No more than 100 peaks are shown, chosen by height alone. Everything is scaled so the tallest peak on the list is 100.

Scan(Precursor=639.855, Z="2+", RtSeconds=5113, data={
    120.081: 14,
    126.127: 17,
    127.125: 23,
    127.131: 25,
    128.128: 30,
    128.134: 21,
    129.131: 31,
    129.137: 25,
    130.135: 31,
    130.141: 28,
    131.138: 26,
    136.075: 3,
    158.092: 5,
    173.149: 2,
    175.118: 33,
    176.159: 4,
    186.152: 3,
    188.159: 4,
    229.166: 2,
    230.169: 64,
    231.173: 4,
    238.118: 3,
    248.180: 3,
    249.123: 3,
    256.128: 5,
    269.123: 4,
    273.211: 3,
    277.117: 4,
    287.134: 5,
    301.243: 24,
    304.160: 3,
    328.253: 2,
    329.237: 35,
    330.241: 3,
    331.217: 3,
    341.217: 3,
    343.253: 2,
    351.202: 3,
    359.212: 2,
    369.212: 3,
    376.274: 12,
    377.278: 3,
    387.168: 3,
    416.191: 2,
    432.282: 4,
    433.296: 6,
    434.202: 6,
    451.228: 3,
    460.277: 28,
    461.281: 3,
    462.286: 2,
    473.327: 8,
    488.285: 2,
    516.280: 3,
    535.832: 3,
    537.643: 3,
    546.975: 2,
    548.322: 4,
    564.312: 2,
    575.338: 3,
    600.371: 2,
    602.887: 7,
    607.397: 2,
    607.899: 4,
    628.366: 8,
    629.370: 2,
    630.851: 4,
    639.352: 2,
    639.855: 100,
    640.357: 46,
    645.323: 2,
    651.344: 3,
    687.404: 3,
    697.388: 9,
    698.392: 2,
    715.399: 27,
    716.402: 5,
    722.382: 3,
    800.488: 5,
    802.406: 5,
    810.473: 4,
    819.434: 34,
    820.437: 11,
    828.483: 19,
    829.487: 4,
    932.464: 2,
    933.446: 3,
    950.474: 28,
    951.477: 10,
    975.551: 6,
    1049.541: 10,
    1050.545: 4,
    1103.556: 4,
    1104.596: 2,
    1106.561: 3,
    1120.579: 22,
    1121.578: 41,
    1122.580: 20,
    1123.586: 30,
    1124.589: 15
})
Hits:
1. [TMT6plex]-VMPASLFER [99%]
Molecular formula: C55[13C]4H96N13[15N]O15S | Calculated mass: 1277.7005 Da | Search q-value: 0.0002 | Organism: Drosophila melanogaster | Residues the ladder does not order: none
Ion assignments: [(120.081, "imm(F)"), (126.127, "tag reporter"), (127.125, "tag reporter"), (127.131, "tag reporter"), (128.128, "tag reporter"), (128.134, "tag reporter"), (129.131, "tag reporter"), (129.137, "tag reporter"), (130.135, "tag reporter"), (130.141, "tag reporter"), (131.138, "tag reporter"), (158.092, "y1-NH3"), (175.118, "y1"), (230.169, "intact tag"), (231.173, "intact tag isotope"), (238.118, "PAS-H2O internal"), (249.123, "FE-CO internal"), (256.128, "PAS internal"), (277.117, "FE internal"), (287.134, "y2-NH3"), (301.243, "a1"), (304.160, "y2"), (329.237, "b1"), (330.241, "b1 isotope"), (369.212, "PASL internal"), (387.168, "MPAS internal"), (432.282, "a2"), (434.202, "y3-NH3"), (451.228, "y3"), (460.277, "b2"), (461.281, "b2 isotope"), (516.280, "PASLF internal"), (564.312, "y4"), (600.371, "a4"), (628.366, "b4"), (629.370, "b4 isotope"), (630.851, "prec-H2O 2+"), (639.855, "prec 2+"), (640.357, "prec 2+ isotope"), (645.323, "PASLFE internal"), (651.344, "y5"), (687.404, "a5"), (697.388, "b5-H2O"), (698.392, "b5-H2O isotope"), (715.399, "b5"), (716.402, "b5 isotope"), (722.382, "y6"), (800.488, "a6"), (802.406, "y7-NH3"), (810.473, "b6-H2O"), (819.434, "y7"), (820.437, "y7 isotope"), (828.483, "b6"), (829.487, "b6 isotope"), (932.464, "y8-H2O"), (933.446, "y8-NH3"), (950.474, "y8"), (951.477, "y8 isotope"), (975.551, "b7"), (1104.596, "b8")]

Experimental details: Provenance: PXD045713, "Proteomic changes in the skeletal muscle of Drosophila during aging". Species sampled: Drosophila melanogaster. Experimental condition: run type: fraction series; strain: w1118; material: thorax (skeletal muscle), male; mixed conditions: age 1 week and 8 weeks; fraction: 5. Cleavage enzyme: trypsin. Spectra were recorded on Orbitrap Fusion using HCD fragmentation.